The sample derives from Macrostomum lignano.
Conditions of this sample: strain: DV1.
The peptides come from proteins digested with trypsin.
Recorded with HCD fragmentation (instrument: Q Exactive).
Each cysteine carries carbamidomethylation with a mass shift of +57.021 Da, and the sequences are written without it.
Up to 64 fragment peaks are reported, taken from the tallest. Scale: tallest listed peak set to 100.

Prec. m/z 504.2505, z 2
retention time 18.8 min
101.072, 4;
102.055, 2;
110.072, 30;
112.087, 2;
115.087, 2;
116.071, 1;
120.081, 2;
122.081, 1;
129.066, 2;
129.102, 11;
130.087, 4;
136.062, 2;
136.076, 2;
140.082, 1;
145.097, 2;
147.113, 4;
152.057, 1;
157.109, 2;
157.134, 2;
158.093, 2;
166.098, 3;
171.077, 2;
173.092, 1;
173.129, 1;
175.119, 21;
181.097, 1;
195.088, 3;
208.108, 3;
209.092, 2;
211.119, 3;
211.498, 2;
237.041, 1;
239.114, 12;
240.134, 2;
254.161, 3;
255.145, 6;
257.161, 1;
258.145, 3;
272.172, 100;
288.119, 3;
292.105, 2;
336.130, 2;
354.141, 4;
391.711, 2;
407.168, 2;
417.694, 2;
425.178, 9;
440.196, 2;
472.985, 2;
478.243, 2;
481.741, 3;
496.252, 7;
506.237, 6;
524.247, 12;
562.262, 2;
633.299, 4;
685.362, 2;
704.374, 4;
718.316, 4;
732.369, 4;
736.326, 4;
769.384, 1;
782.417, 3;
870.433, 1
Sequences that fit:
#1 HTDAVPDPR (near certain)
Modified residues: none
Chemical formula: C42H66N14O15
Matched intensity: 70%
Bond coverage: 7 of 8
Order not fixed by the main ion series: P6-D7
Ion assignments: immonium H (110.072) | immonium R-NH3 (112.087) | y1-H2O (157.109) | y1-NH3 (158.093) | y1 (175.119) | a2 (211.119) | b2 (239.114) | y2-H2O (254.161) | y2-NH3 (255.145) | y2 (272.172) | int. TDA (288.119) | b3-H2O (336.130) | b3 (354.141) | b4-H2O (407.168) | b4 (425.178) | a5 (496.252) | b5-H2O (506.237) | b5 (524.247) | b7-H2O (718.316) | b7 (736.326) | y7 (769.384) | y8 (870.433)